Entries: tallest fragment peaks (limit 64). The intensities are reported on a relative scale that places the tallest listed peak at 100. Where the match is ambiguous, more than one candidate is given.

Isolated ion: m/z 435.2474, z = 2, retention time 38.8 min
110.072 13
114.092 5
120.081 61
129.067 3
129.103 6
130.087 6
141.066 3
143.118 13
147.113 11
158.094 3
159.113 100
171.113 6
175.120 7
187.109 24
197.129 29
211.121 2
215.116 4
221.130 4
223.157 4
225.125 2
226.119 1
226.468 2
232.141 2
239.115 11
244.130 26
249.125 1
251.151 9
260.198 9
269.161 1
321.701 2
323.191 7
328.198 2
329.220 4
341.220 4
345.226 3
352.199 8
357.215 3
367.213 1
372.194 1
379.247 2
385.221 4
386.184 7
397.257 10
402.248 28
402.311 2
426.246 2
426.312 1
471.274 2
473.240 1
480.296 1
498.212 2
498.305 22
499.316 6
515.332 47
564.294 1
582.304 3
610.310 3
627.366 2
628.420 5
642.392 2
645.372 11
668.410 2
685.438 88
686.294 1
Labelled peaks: 147.113 y1, 260.198 y2, 397.257 y3, 498.305 y4, 645.372 y5, 323.191 y5 2+, 225.125 b2, 372.194 b3, 473.240 b4, 129.103 y1-H2O, 130.087 y1-NH3, 379.247 y3-H2O, 480.296 y4-H2O, 627.366 y5-H2O, 197.129 a2, 426.246 prec-H2O 2+, 352.199 THL internal, 386.184 FTH internal, 110.072 imm(H), 120.081 imm(F)
Putative peptide: [Gln->pyro-Glu]-QLFTHLK 99%
Modified residues: cyclisation to pyroglutamate on the N-terminus | Theoretical neutral mass: 868.4807 Da | Intensity explained: 32% | Cleavages seen: 5 of 6 | Neutral mass: 868.480 Da | Residues whose order the peaks leave open: Q1-L2

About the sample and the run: The proteins underwent trypsin digestion. Fragmentation | HCD.